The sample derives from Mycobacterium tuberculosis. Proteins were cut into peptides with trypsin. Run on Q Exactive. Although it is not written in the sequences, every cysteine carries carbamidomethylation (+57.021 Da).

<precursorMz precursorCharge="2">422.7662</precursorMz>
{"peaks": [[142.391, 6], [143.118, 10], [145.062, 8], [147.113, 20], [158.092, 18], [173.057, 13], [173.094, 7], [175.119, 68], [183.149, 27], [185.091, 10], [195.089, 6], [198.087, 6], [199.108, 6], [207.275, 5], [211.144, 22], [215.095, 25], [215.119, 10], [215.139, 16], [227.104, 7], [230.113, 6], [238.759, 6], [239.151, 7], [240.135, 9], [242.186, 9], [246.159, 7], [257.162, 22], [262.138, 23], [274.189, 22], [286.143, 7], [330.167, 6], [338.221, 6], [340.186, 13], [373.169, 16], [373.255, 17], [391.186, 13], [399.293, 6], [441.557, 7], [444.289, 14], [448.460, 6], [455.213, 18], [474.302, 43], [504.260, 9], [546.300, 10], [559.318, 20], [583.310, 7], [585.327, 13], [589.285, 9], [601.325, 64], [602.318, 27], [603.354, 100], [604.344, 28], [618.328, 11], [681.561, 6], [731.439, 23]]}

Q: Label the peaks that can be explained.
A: 175.12 y1 +R | 274.19 y2 +V | 373.26 y3 +V | 474.30 y4 +T | 731.44 y6 +KE | 242.19 b2 +IK | 158.09 y1-NH3 | 257.16 y2-NH3 | 330.17 ETV internal

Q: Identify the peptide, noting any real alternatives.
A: IKETVVR
Confidence: confident

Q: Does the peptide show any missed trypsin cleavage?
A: 1, namely after K2.

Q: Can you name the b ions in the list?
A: b2.

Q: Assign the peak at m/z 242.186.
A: At m/z 242.186 the ion is b2, which denotes the first 2 residues (IK), charge 1+.

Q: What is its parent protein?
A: ATPase BagA (bagA, P9WKX5), residues 141 to 147.